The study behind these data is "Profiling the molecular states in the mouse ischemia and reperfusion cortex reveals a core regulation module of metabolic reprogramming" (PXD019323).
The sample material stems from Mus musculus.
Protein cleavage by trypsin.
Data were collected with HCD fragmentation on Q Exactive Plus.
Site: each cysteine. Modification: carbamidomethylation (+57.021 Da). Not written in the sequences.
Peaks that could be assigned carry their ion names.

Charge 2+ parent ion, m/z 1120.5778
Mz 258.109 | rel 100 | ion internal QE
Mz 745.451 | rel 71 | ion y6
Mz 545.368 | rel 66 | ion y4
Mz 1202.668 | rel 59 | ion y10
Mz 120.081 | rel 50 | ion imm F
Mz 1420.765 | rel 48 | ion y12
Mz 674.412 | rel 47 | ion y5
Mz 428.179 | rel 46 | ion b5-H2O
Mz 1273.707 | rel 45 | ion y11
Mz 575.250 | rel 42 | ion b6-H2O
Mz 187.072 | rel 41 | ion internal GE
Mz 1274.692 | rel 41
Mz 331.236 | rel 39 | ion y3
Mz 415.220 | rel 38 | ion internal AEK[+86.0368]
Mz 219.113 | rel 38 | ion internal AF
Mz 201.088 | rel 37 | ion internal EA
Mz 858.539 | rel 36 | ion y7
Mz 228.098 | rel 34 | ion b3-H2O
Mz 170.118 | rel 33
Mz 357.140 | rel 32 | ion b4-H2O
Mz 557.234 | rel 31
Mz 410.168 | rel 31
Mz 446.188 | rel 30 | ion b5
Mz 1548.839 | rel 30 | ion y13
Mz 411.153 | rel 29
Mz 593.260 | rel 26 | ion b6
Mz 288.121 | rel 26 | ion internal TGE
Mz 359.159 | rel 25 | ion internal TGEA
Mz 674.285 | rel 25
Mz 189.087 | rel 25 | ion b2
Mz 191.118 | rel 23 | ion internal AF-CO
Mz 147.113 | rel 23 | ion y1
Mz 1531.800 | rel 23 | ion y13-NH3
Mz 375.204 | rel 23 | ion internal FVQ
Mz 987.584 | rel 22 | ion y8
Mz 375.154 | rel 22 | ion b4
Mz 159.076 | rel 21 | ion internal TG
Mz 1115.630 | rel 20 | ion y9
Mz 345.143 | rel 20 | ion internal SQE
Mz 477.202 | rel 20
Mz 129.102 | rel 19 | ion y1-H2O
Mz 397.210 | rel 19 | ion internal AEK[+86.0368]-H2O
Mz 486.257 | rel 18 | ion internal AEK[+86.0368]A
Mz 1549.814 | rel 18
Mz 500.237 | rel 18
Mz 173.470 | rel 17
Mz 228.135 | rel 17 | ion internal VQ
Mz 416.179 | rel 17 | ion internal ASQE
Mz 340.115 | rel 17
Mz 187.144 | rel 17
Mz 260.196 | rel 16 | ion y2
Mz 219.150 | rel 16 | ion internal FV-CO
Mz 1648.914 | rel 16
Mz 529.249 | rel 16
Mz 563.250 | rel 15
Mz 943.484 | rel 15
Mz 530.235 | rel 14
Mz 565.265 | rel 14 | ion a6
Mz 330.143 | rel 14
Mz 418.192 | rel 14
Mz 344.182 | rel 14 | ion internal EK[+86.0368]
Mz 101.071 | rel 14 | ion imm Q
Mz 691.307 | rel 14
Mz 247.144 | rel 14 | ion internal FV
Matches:
1. STGEAFVQFASQEIAEK[+86.0368]ALK: high
Molecular formula: C100H158N24O34; Precursor mass error: +1.7 ppm; Intensity explained: 77%; Observed mass: 2239.141 Da